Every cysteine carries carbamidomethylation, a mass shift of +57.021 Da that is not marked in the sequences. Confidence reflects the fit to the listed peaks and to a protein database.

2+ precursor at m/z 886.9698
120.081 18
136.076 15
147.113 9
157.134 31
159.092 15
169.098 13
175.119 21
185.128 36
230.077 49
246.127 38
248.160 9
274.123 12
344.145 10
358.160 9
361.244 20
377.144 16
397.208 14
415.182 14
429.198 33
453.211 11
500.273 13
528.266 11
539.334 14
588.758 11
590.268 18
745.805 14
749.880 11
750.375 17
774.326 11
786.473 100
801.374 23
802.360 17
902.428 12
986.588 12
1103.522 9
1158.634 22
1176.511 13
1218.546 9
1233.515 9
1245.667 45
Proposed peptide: AIEDVSGDTVPQSILTK
Probability: 0.99
Next best: none
PTMs: none; Calculated monoisotopic mass: 1771.9204 Da; Error: +2.6 ppm; Bond coverage: 9 of 16; Protein match: Programmed cell death 6-interacting protein (PDCD6IP, Q8WUM4); Position in protein: 404-420; Taxon: Homo sapiens; Residues whose order the peaks leave open: A1-I2, E3-D4, G7-D8, T9-V10, P11-I14
Peak annotations: 147.11 = y1; 248.16 = y2; 361.24 = y3; 786.47 = y7; 986.59 = y9; 1158.63 = y11; 1245.67 = y12; 185.13 = b2; 429.20 = b4; 528.27 = b5; 157.13 = a2; 500.27 = a5; 344.15 = int. EDV; 358.16 = int. IED
Probably co-isolated: DNFWEM[+15.9949]GDTGPCGPCSEIHYDR (3+), giving 175.12 = y1; 230.08 = b2; 377.14 = b3; 453.21 = y3; 590.27 = y4; 1176.51 = y9

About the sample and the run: Source species: Homo sapiens. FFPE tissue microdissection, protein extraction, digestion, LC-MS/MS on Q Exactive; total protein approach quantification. The sample: material: colorectal tissue, microdissected cells (FFPE); clinical group: cancer. Fragmentation type: HCD.